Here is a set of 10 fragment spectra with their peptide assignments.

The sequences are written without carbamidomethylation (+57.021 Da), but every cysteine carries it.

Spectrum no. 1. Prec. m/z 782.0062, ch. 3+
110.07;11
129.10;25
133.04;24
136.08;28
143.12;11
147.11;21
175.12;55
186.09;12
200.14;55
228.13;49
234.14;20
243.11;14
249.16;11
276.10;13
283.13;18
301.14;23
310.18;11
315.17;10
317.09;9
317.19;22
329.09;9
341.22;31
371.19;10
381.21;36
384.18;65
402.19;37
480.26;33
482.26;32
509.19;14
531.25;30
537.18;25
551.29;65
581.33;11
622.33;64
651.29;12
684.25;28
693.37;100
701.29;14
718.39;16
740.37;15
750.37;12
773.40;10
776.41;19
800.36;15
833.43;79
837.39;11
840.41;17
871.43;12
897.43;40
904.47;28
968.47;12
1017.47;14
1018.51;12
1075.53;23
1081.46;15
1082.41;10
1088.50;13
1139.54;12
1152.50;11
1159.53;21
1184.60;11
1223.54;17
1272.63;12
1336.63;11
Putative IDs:
1. QGCAHFVCSSAGNAGM(+15.99)AAAYAAR: confident, 99%
Interpreted peaks: 693.37 = y7, 833.43 = y9-CH4SO, 551.29 = y5, 622.33 = y6, 175.12 = y1, 897.43 = y9, 480.26 = y4, 684.25 = b6-NH3, 136.08 = immonium Y, 904.47 = y10-CH4SO, 537.18 = b5-NH3, 133.04 = immonium C(cam), 1075.53 = y12-CH4SO, 317.19 = y3, 776.41 = y8-CH4SO, 840.41 = y8, 800.36 = b7, 701.29 = b6, 243.11 = int. AGN, 276.10 = int. AGM(+15.99), 1139.54 = y12, 1018.51 = y11-CH4SO, 186.09 = b2, 968.47 = y10, 110.07 = immonium H, 329.09 = b3-NH3

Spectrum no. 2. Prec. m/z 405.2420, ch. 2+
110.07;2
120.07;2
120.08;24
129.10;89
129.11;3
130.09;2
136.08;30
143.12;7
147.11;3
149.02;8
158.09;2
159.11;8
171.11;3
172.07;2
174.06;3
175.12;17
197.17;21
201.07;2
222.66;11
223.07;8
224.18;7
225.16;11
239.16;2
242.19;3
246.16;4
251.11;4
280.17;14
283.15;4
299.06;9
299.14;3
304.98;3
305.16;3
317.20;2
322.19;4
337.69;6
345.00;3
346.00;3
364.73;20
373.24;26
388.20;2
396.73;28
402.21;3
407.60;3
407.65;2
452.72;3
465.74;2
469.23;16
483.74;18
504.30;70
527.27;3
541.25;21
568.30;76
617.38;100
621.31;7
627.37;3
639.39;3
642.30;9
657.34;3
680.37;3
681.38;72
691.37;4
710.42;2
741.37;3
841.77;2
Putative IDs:
1. KLVM(+15.99)FR: confident, 99%
Interpreted peaks: 617.38 = y5-CH4SO, 568.30 = y4, 681.38 = y5, 504.30 = y4-CH4SO, 396.73 = p-NH3^2, 373.24 = p-CH4SO^2, 120.08 = immonium F, 175.12 = y1, 469.23 = y3, 225.16 = b2-NH3, 224.18 = b2-H2O, 322.19 = y2, 242.19 = b2, 129.11 = immonium R, 305.16 = y2-NH3, 158.09 = y1-NH3

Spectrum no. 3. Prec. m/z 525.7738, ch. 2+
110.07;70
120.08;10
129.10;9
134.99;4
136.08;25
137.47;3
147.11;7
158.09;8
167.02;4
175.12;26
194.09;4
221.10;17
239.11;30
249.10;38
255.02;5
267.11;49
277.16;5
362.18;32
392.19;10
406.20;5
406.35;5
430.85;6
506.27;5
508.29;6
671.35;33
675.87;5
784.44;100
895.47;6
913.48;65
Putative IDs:
1. HELYVSFR: confident, 99%
Interpreted peaks: 784.44 = y6, 110.07 = immonium H, 913.48 = y7, 267.11 = b2, 249.10 = b2-H2O, 671.35 = y5, 362.18 = b3-H2O, 239.11 = a2, 175.12 = y1, 136.08 = immonium Y, 120.08 = immonium F, 392.19 = y3-NH3, 158.09 = y1-NH3, 895.47 = y7-H2O, 508.29 = y4, 277.16 = int. LY

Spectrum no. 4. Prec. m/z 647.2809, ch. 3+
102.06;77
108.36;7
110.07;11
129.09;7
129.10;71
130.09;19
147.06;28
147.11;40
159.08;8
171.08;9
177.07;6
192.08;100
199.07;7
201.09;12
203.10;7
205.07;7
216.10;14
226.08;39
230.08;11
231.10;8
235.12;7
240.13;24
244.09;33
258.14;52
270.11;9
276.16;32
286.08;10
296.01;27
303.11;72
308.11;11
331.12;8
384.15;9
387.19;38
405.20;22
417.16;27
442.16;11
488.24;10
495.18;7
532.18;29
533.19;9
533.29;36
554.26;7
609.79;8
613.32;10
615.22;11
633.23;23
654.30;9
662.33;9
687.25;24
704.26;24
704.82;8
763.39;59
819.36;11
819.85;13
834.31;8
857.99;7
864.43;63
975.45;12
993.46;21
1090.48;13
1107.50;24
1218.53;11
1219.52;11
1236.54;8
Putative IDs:
1. (+43.01)-MQNDTAENETTEKEEK: confident, 99%
Interpreted peaks: 102.06 = immonium E, 303.11 = b2, 129.10 = y1-H2O, 864.43 = y7, 763.39 = y6, 258.14 = y2-H2O, 147.11 = y1, 226.08 = int. EN-H2O, 387.19 = y3-H2O, 533.29 = y4, 244.09 = int. EN, 276.16 = y2, 532.18 = b4, 147.06 = a1, 417.16 = b3, 704.26 = b6, 687.25 = b6-NH3, 1107.50 = y9, 633.23 = b5, 405.20 = y3, 993.46 = y8, 130.09 = y1-NH3, 216.10 = int. EN-CO, 1090.48 = y9-NH3, 201.09 = int. AE, 975.45 = y8-H2O, 1219.52 = y10-NH3, 230.08 = int. ND, 1218.53 = y10-H2O, 819.36 = y14^2, 615.22 = b5-H2O, 488.24 = y8-H2O^2, 286.08 = b2-NH3, 662.33 = y5, 654.30 = y11^2, 331.12 = int. NDT, 1236.54 = y10, 231.10 = int. ET, 704.82 = y12^2, 554.26 = y9^2, 203.10 = y3^2

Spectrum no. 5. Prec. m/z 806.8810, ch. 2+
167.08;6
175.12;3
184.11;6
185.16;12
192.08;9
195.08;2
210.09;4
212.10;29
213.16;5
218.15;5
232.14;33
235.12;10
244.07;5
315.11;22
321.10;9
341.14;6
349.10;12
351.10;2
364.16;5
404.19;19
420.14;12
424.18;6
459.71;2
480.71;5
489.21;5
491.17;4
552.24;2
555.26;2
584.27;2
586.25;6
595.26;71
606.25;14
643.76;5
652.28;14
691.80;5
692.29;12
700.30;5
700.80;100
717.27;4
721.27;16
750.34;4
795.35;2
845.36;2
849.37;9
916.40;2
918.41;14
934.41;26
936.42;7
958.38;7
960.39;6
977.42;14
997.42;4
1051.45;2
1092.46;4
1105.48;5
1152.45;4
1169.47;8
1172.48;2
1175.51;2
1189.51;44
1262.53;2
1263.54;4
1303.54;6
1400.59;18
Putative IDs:
1. LVPNPDQKDSDGDGR: confident, 99%
Interpreted peaks: 700.80 = y13^2, 595.26 = y11^2, 1189.51 = y11, 232.14 = y2, 212.10 = int. PN, 404.19 = y4, 1400.59 = y13, 721.27 = y7, 606.25 = y6, 977.42 = y9, 652.28 = y12^2, 692.29 = y13-NH3^2, 185.16 = a2, 849.37 = y8, 341.14 = int. PDQ, 184.11 = int. PN-CO, 424.18 = int. PNPD, 586.25 = y11-H2O^2, 960.39 = y9-NH3, 1303.54 = y12, 643.76 = y12-NH3^2, 691.80 = y13-H2O^2, 480.71 = y9-NH3^2, 489.21 = y9^2, 213.16 = b2, 1092.46 = y10, 750.34 = y14^2, 175.12 = y1, 1172.48 = y11-NH3, 584.27 = int. PDQKD

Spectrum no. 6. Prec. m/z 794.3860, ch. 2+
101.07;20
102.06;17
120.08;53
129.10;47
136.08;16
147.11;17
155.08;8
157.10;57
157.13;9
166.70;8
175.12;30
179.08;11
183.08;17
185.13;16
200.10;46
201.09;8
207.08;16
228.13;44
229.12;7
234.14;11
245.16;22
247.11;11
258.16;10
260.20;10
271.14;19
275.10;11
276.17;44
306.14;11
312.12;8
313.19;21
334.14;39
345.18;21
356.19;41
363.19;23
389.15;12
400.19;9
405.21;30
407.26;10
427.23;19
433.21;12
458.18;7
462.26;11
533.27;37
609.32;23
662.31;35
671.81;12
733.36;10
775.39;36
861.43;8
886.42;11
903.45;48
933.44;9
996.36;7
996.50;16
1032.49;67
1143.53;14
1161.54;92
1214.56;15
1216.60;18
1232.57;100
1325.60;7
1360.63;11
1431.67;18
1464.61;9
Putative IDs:
1. (+43.01)-LAQAEEQLEQETR: confident, 99%
Interpreted peaks: 1232.57 = y10, 1161.54 = y9, 1032.49 = y8, 157.10 = b1, 903.45 = y7, 129.10 = a1, 200.10 = int. AQ, 276.17 = y2, 228.13 = b2, 356.19 = b3, 533.27 = y4, 775.39 = y6, 662.31 = y5, 405.21 = y3, 175.12 = y1, 101.07 = immonium Q, 271.14 = int. AQA, 427.23 = b4, 1431.67 = y12, 102.06 = immonium E, 183.08 = int. AE-H2O, 1214.56 = y10-H2O, 1143.53 = y9-H2O, 671.81 = y11-H2O^2, 886.42 = y7-NH3, 1360.63 = y11, 258.16 = y2-H2O, 201.09 = int. AE

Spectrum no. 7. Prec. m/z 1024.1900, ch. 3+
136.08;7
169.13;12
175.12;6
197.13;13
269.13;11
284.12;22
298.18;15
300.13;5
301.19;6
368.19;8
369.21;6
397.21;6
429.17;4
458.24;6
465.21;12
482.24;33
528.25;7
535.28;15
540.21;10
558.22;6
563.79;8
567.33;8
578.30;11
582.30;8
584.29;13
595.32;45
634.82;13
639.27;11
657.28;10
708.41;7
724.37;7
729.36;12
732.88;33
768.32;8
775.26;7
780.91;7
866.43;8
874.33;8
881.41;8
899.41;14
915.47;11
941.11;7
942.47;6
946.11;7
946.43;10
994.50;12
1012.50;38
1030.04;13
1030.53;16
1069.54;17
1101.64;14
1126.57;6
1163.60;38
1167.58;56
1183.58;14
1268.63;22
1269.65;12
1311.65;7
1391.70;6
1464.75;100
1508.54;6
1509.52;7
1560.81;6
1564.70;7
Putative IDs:
1. EEGGGQVELIPNGVNIPVTPQNVYEYVR: fairly confident, 90%
Interpreted peaks: 1464.75 = y12, 1167.58 = y9, 595.32 = int. PNGVNI, 1012.50 = b10, 482.24 = int. PNGVN, 732.88 = y12^2, 1268.63 = y10, 298.18 = int. PVT, 899.41 = b9, 634.82 = y10^2, 584.29 = y9^2, 197.13 = int. PV, 1030.04 = y18^2, 994.50 = b10-H2O, 729.36 = y5, 169.13 = int. PV-CO, 269.13 = int. PNG, 639.27 = b7-H2O, 540.21 = b6-H2O, 657.28 = b7, 368.19 = int. PNGV, 881.41 = b9-H2O, 768.32 = b8-H2O, 724.37 = y12-NH3^2, 136.08 = immonium Y, 780.91 = y13-NH3^2, 175.12 = y1, 1560.81 = y13-NH3, 942.47 = y7, 558.22 = b6

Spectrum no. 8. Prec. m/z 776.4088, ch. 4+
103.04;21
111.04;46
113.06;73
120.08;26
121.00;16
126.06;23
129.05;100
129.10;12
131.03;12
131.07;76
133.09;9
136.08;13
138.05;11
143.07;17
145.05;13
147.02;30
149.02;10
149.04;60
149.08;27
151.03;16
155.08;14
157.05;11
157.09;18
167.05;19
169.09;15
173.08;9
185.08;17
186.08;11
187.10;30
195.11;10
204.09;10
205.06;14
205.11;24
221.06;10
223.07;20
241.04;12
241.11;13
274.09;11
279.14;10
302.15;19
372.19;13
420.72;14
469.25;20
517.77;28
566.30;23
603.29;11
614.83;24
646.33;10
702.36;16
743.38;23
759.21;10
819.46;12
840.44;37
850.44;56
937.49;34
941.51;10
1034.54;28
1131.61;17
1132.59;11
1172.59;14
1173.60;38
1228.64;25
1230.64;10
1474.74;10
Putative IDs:
1. GPYPPGPLAPPQPFGPGFVPPPPPPPYGPGR as its M+1 isotope: fairly confident, 90%
Interpreted peaks: 850.44 = b9, 840.44 = y8, 937.49 = y9, 517.77 = y10^2, 1034.54 = y10, 120.08 = immonium F, 1228.64 = y12, 614.83 = y12^2, 566.30 = y11^2, 743.38 = y7, 469.25 = y9^2, 302.15 = int. PFG, 420.72 = y8^2, 155.08 = b2, 136.08 = immonium Y, 372.19 = y7^2, 603.29 = int. PFGPGF, 646.33 = y6

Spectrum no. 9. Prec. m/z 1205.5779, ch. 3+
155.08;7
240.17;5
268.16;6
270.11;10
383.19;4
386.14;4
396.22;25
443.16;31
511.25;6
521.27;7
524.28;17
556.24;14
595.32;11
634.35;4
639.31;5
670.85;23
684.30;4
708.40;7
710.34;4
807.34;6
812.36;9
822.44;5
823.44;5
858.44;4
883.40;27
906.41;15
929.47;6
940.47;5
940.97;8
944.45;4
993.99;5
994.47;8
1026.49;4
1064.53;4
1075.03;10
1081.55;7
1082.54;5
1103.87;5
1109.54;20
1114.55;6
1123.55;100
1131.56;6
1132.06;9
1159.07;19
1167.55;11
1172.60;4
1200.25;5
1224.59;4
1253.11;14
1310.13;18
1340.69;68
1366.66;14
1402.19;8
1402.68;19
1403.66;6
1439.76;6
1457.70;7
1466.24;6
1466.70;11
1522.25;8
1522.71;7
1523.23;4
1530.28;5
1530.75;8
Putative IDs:
1. (+42.01)-MDPGLQQALNGMAPPGDTAMHVPAGSVASHLGTTSR: confident, 99%
Interpreted peaks: 1123.55 = y23^2, 1340.69 = y14, 443.16 = b4, 883.40 = b8, 396.22 = int. PGLQ, 670.85 = y14^2, 1109.54 = y34^3, 1159.07 = y24^2, 1402.68 = y29^2 13C, 1310.13 = y27^2, 524.28 = int. PGLQQ, 556.24 = b5, 1366.66 = y28^2, 1253.11 = y26^2, 1167.55 = b11, 595.32 = int. PGLQQA, 1466.70 = b14, 270.11 = int. DPG, 1075.03 = y22^2, 812.36 = b7, 1402.19 = y29^2, 940.97 = y19^2 13C, 521.27 = y5, 155.08 = int. PG, 1457.70 = y30-NH3^2, 268.16 = int. PGL, 929.47 = y9, 1466.24 = y30^2, 1439.76 = y15, 1114.55 = y23-H2O^2, 940.47 = y19^2, 858.44 = y8, 1224.59 = y25^2, 383.19 = int. DPGL, 684.30 = b6, 634.35 = y6, 1172.60 = y12, 1026.49 = y21^2, 386.14 = b3

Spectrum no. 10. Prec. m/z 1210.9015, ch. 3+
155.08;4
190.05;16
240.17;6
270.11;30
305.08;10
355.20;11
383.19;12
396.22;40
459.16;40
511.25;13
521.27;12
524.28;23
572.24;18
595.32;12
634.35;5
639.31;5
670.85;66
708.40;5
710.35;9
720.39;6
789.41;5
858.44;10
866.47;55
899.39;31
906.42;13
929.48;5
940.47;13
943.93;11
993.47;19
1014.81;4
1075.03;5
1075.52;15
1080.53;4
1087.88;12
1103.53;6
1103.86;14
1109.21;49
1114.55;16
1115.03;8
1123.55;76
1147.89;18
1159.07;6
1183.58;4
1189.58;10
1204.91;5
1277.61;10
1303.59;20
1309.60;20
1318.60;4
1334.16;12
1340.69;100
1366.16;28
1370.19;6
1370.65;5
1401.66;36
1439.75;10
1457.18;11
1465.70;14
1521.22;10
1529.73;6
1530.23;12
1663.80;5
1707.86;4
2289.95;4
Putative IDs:
1. (+42.01)-M(+15.99)DPGLQQALNGMAPPGDTAMHVPAGSVASHLGTTSR: fairly confident, 90%
Interpreted peaks: 1340.69 = y14, 1123.55 = y23^2, 670.85 = y14^2, 396.22 = int. PGLQ, 459.16 = b4, 899.39 = b8, 270.11 = int. DPG, 524.28 = int. PGLQQ, 1147.89 = y35^3, 572.24 = b5, 190.05 = b1, 1114.55 = y23-H2O^2, 940.47 = y19^2, 595.32 = int. PGLQQA, 1530.23 = y31^2, 521.27 = y5, 383.19 = int. DPGL, 1521.22 = y31-H2O^2, 858.44 = y8, 1439.75 = y15, 1189.58 = p-CH4SO^3, 305.08 = b2, 1115.03 = y23-NH3^2, 1159.07 = y24^2, 720.39 = y15^2, 1204.91 = p-H2O^3, 1663.80 = y34^2, 1075.03 = y22^2, 929.48 = y9, 634.35 = y6, 155.08 = int. PG, 1707.86 = y17

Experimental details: Sample from Homo sapiens. Proteins were cut into peptides with trypsin. For these spectra the fragmentation method was HCD.